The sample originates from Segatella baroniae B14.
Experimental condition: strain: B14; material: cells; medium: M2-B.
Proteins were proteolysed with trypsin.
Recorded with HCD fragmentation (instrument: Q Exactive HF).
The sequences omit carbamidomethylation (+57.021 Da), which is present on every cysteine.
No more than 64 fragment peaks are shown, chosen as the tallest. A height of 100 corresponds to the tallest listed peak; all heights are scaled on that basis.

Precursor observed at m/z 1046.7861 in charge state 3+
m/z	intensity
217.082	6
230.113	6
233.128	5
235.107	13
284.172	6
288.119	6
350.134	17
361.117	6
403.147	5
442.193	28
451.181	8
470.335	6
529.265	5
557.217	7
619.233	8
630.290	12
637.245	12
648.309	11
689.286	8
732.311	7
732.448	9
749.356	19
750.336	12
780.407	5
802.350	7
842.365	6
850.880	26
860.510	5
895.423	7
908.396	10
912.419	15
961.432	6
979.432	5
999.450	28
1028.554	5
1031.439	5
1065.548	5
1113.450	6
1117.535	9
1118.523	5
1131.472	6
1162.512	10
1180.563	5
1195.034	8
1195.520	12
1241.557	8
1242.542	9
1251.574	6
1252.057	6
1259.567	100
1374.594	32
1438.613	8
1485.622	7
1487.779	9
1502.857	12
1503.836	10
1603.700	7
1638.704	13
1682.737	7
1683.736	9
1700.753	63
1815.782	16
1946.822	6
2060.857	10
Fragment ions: 284.172 -> y2 +HK; 648.309 -> y5 +SNY; 749.356 -> y6 +T; 912.419 -> y7 +Y; 999.450 -> y8 +S; 1162.512 -> y9 +Y; 1259.567 -> y10 +P; 630.290 -> y10^2+; 1374.594 -> y11 +D; 1603.700 -> y13 +TQ; 802.350 -> y13^2+; 1700.753 -> y14 +P; 850.880 -> y14^2+; 1815.782 -> y15 +D; 1946.822 -> y16 +M; 2060.857 -> y17 +N; 1251.574 -> y22^2+; 235.107 -> b2 +YA; 350.134 -> b3 +D; 451.181 -> b4 +T; 637.245 -> b6 +DA; 750.336 -> b7 +I; 908.396 -> b9 +SA; 979.432 -> b10 +A; 1438.613 -> b14; 1241.557 -> y10-18; 1242.542 -> y10-17; 1485.622 -> y12-17; 1682.737 -> y14-18; 1683.736 -> y14-17; 842.365 -> y14-17^2+; 619.233 -> b6-18; 732.311 -> b7-18; 961.432 -> b10-18; 217.082 -> internal DT; 230.113 -> internal TQ; 288.119 -> internal ADT; 361.117 -> internal NMD; 403.147 -> internal ADTD; 442.193 -> internal DPTQ
Ranking: {"YADTDAISAAVNMDPTQDPYSYTSNYHK": 0.90}
Elemental formula: C136H196N34O50S | Calculated mass: 3137.3560 Da | Matched intensity: 77% | Cleavages seen: 20 of 27 | Neutral mass: 3137.336 Da